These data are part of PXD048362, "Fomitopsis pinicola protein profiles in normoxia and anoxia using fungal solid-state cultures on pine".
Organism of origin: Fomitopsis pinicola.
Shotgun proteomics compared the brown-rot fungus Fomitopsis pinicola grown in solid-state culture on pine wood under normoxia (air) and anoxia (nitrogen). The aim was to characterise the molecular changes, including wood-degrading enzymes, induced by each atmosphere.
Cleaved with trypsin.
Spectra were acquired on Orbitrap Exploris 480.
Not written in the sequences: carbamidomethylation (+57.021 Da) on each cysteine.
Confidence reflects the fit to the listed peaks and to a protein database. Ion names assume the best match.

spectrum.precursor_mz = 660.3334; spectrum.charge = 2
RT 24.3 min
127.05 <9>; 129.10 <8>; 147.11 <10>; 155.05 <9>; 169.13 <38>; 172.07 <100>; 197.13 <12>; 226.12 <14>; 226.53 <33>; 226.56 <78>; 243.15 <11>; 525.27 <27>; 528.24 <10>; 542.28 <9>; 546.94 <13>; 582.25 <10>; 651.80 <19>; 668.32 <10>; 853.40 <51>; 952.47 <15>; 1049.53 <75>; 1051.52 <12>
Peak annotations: y1+ +K 147.11, y5+ 668.32, y7+ +NA 853.40, y8+ +V 952.47, y9+ +P 1049.53, y9++ 525.27, b2+ +GN 172.07, y1-H2O+ 129.10, b2-NH3+ 155.05, a3+ 243.15, internal-VP-CO 169.13, internal-VP 197.13
Interpretation: GNVPVNAYQETK, probability 99%
Modifications: none
Formula: C57H90N16O20
Measured neutral mass: 1318.652 Da
Stretches of unproven order: G1-N2, N6-A7, Y8-T11